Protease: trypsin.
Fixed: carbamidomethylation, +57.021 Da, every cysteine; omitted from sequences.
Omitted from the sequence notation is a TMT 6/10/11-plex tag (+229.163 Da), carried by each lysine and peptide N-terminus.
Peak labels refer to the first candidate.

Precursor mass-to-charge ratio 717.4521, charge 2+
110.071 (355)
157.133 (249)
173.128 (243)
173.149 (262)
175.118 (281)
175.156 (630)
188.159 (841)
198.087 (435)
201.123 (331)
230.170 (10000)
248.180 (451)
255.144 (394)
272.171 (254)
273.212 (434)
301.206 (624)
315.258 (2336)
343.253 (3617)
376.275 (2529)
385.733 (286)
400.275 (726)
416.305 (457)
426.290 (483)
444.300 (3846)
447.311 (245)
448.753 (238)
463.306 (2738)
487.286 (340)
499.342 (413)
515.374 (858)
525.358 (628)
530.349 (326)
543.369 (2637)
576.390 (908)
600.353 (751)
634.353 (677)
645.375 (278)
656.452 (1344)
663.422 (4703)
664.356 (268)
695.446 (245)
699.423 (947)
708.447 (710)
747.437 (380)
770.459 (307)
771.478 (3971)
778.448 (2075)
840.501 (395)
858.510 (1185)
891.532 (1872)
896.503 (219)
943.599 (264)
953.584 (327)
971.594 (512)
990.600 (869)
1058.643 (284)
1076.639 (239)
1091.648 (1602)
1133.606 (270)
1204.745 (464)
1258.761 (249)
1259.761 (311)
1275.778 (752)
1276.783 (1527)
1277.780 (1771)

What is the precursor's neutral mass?
In daltons, 1432.890, from (m/z − 1.00728) × 2.

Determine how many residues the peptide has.
A total of 9 residues.

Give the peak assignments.
376.275 → y(1) +K
463.306 → y(2) +S
576.390 → y(3) +L
663.422 → y(4) +S
778.448 → y(5) +D
891.532 → y(6) +L
990.600 → y(7) +V
1091.648 → y(8) +T
343.253 → b(1) +L
444.300 → b(2) +T
543.369 → b(3) +V
656.452 → b(4) +L
771.478 → b(5) +D
858.510 → b(6) +S
971.594 → b(7) +L
487.286 → y(7)-NH3++
426.290 → b(2)-H2O
525.358 → b(3)-H2O
840.501 → b(6)-H2O
953.584 → b(7)-H2O
315.258 → a(1)
416.305 → a(2)
515.374 → a(3)
943.599 → a(7)
708.447 → parent-H2O++
173.128 → int TV-CO
201.123 → int TV
230.170 → cleaved tag

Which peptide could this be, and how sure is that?
LTVLDSLSK
Confidence: 0.99